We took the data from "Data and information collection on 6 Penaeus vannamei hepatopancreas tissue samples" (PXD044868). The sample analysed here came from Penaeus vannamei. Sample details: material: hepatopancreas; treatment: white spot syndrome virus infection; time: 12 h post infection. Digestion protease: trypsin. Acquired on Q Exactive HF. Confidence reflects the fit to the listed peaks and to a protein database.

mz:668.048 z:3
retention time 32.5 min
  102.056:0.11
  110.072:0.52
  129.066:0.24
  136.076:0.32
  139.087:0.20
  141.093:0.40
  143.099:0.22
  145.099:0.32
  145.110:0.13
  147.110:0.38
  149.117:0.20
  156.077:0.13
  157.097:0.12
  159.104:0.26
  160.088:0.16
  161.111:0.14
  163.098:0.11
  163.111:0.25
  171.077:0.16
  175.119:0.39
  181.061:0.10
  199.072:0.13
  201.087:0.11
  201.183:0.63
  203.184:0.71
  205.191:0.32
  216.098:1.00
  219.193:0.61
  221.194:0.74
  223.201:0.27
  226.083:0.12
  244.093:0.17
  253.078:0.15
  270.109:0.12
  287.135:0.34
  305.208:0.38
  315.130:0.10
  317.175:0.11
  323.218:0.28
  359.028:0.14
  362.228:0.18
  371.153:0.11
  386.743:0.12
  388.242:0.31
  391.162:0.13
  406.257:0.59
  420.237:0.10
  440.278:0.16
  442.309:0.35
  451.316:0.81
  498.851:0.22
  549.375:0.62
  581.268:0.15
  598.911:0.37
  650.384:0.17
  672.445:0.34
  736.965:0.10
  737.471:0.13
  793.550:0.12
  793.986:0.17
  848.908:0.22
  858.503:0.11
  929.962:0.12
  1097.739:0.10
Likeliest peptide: TNAENEFVTIK(itraq8)K(itraq8), confident
Bonds covered: 10 of 11 | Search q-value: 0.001 | Protein: Keratin, type II cytoskeletal 1 (KRT1, P04264) | Protein positions: 278-289 | Order not shown by the fragments: T1-N2
Fragment matches:
216.098: b2
451.316: y1
549.375: y4(2+)
305.208: intact tag
598.911: y5(2+)
442.309: y2(2+)
287.135: b3
672.445: y6(2+)
498.851: y3(2+)
793.986: y8(2+)
199.072: b2-NH3
737.471: y7(2+) isotope
391.162: internal-NEF
270.109: b3-NH3
858.503: y9(2+)
102.056: imm(E)
736.965: y7(2+)
1097.739: y4
315.130: internal-NAE